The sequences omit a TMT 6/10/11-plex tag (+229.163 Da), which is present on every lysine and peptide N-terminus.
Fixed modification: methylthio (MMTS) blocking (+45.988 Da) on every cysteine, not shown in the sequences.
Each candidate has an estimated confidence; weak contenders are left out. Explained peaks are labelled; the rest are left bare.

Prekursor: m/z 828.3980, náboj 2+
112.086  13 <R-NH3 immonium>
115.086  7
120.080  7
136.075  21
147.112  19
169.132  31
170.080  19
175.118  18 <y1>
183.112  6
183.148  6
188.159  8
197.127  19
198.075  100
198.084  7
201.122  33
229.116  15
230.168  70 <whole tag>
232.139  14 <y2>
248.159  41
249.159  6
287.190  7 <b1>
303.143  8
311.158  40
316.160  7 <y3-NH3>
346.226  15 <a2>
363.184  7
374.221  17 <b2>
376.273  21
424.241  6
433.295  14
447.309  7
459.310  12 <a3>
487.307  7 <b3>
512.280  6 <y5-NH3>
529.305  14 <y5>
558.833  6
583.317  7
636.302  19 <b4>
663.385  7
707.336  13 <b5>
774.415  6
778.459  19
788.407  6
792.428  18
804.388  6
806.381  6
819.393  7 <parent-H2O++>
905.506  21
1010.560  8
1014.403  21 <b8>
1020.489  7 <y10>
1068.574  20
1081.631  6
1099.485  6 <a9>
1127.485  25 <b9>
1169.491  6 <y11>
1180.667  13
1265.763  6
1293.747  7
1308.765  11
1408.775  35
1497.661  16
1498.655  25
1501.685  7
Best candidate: GSLCATCGLPVTGR
Chance of being right: 0.99
Mods: only the fixed ones | Formula: C64[13C]4H119N18[15N]O20S4 | Calculated monoisotopic mass: 1654.7866 Da | Precursor mass error: -3.1 ppm | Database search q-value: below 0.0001 | Residues whose order the peaks leave open: T6-G8, P10-T12

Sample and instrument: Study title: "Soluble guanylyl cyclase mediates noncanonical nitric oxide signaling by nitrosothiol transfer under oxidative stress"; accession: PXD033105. Species listed for the study: Mus musculus and Rattus norvegicus. Protease for the digest: trypsin. For these measurements the instrument was Q Exactive HF.